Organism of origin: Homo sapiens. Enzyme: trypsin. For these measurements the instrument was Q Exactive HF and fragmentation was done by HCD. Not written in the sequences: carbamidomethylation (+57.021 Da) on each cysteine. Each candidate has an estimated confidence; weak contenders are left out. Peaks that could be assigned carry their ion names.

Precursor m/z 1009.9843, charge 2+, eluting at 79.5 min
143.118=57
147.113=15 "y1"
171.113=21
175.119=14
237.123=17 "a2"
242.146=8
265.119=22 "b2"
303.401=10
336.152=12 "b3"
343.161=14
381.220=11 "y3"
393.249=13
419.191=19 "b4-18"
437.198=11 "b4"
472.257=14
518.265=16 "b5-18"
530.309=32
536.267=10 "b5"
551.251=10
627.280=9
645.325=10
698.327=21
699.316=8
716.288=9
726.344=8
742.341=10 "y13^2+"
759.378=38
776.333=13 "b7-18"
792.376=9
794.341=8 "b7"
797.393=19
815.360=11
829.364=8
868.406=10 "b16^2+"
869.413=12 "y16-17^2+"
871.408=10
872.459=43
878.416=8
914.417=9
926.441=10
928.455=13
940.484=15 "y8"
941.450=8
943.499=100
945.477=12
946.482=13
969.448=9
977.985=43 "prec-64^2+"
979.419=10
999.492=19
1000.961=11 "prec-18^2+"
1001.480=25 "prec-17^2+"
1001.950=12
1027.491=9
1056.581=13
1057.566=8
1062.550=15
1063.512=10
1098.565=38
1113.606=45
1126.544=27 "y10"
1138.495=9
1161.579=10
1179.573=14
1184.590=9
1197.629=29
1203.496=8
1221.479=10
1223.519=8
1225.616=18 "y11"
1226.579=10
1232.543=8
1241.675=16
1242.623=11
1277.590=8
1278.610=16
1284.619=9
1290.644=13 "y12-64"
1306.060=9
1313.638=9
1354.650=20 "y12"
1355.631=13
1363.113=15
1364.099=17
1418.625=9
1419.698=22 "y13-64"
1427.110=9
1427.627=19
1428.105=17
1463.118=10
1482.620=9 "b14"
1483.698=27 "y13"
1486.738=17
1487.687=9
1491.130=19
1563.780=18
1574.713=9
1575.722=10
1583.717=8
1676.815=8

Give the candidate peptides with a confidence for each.
TYATVEEVDAAM[+15.9949]NARPHK
Probability: 0.99

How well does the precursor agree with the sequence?
We calculate m/z 1009.9836, so the error is +0.6 ppm.

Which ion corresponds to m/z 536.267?
That's b5 at m/z 536.267, in other words the first 5 residues (TYATV), charge 1+.

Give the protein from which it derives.
Heterogeneous nuclear ribonucleoprotein A1 (HNRNPA1, P09651), residues 61 to 78; the same sequence is also encoded elsewhere (other genes: 1).